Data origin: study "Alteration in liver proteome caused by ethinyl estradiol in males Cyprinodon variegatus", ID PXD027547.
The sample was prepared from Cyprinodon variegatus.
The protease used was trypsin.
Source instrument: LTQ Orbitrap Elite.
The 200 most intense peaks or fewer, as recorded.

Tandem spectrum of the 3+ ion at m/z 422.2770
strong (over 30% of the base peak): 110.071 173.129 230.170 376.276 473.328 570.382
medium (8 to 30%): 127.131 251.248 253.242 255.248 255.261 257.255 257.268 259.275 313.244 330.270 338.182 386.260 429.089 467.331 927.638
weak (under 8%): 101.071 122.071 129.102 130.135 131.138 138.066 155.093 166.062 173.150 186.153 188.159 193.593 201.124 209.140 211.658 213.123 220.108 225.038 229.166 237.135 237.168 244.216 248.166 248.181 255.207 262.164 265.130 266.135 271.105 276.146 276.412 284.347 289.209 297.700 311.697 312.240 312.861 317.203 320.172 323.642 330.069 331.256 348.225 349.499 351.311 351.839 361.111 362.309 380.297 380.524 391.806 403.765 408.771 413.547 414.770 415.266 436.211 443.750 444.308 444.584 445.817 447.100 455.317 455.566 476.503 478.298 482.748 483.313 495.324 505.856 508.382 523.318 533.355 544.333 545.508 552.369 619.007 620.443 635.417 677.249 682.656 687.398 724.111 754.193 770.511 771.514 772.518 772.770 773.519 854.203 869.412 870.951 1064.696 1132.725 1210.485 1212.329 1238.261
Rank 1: TVHK[+229.1629]PPK[+229.1629]
Confidence: very likely
PTMs: a TMT 6/10/11-plex tag on K4 and a TMT 6/10/11-plex tag on K7 | Molecular formula: C53[13C]8H103N13[15N]2O13 | Error: +1.8 ppm | Bonds covered: 5 of 6 | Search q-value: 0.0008 | Protein match: Actinin alpha 4 (A0A3Q2DD20) | Residues: 327-333 | Measured neutral mass: 1263.809 Da | Residues whose order the peaks leave open: T1-V2
Assignments: tag ion (230.170) | y2 (473.328) | imm(H) (110.071) | y3 (570.382) | y1 (376.276) | a2 (173.129) | y4 (927.638) | reporter (127.131) | b3 (338.182) | reporter (131.138) | reporter (130.135) | y2²⁺ (237.168) | y5 (1064.696) | y3-H2O (552.369) | b3-H2O (320.172) | b2 (201.124) | y2-H2O (455.317) | b4²⁺ (348.225)